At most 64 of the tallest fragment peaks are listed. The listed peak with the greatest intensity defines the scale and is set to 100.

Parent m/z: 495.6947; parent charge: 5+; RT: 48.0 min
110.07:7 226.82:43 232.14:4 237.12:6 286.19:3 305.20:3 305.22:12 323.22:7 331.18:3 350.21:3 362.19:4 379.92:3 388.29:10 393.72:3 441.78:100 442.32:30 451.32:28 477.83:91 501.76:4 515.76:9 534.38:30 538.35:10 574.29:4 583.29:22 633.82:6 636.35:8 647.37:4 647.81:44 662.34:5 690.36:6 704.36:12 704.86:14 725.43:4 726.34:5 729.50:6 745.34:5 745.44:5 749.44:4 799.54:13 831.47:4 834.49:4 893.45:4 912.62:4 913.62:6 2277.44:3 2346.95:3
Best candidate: TYHK[+304.2071]ESDELIAK[+304.2071]K[+304.2071] [0.99]
Modified residues: a TMTpro tag on K4, a TMTpro tag on K12 and a TMTpro tag on K13
Molecular formula: C93[13C]21H187N21[15N]6O32
Calculated monoisotopic mass: 2473.4362 Da
Precursor mass error: +0.4 ppm
Explained intensity: 50%
Peak annotations: 477.83 y3^2, 647.81 b8^2, 442.32 y2^2, 534.38 y4^2, 451.32 y1, 583.29 b7^2, 704.86 b9^2+i, 704.36 b9^2, 305.22 tag ion, 110.07 imm H, 237.12 a2, 574.29 b7-H2O^2, 834.49 b4

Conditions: Protease: trypsin. For these measurements the instrument was Orbitrap Fusion Lumos.